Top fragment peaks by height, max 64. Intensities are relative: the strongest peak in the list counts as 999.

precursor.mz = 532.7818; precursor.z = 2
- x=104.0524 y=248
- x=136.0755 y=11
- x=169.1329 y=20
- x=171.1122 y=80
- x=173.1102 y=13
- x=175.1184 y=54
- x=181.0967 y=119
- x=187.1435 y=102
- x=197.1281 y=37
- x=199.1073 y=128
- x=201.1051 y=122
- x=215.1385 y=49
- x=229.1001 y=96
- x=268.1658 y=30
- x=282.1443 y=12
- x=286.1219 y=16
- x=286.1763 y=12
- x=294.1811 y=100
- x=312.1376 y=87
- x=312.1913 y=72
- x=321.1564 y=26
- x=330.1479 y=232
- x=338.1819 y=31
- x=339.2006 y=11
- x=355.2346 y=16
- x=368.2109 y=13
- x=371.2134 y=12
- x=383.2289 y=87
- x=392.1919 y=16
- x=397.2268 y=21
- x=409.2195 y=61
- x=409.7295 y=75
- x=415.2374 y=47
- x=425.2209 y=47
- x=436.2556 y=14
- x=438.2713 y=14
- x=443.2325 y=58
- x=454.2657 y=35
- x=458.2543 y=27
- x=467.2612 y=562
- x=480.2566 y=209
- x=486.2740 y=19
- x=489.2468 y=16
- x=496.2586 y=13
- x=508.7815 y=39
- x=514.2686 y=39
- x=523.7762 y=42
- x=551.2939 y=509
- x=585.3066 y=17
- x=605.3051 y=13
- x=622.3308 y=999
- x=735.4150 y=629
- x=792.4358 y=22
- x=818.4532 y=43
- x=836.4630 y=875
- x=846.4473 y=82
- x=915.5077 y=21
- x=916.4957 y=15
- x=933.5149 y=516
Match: MPTLAAAAYR
Est. probability: 0.99
Other contenders: none
PTMs: none | Monoisotopic mass: 1063.5485 Da | Precursor mass error: +0.6 ppm | Bonds covered: 9 of 9 | Stretches of unproven order: none
Identified fragments:
104.0524	immonium M
136.0755	immonium Y
171.1122	int(PT-CO)
175.1184	y1+
181.0967	int(PT-H2O)
187.1435	int(TL-CO)
197.1281	int(TL-H2O)
199.1073	int(PT)
201.1051	a2+
215.1385	int(TL)
229.1001	b2+
268.1658	int(TLA-H2O)
286.1763	int(TLA)
294.1811	int(PTL-H2O)
312.1376	b3-H2O+
312.1913	int(PTL)
321.1564	y2-NH3+
330.1479	b3+
338.1819	y2+
368.2109	y7++
383.2289	int(PTLA)
392.1919	y3-NH3+
409.2195	y3+
409.7295	y8-H2O++
415.2374	a4+
425.2209	b4-H2O+
443.2325	b4+
454.2657	int(PTLAA)
458.2543	y9-H2O++
467.2612	y9++
480.2566	y4+
486.2740	a5+
496.2586	b5-H2O+
514.2686	b5+
523.7762	parent-H2O++
551.2939	y5+
585.3066	b6+
605.3051	y6-NH3+
622.3308	y6+
735.4150	y7+
818.4532	y8-H2O+
836.4630	y8+
915.5077	y9-H2O+
916.4957	y9-NH3+
933.5149	y9+

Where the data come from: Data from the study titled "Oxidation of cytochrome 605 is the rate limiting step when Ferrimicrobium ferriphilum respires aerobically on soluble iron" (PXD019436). The biological material was derived from Ferrimicrobium acidiphilum DSM 19497. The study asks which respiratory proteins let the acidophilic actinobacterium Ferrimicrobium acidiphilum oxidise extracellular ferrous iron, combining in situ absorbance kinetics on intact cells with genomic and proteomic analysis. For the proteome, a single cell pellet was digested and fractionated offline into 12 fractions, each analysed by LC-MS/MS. Sample conditions: strain: DSM 19497; material: cells. enzyme=trypsin. The fragmentation method was HCD, and the measurements were made on Orbitrap Fusion.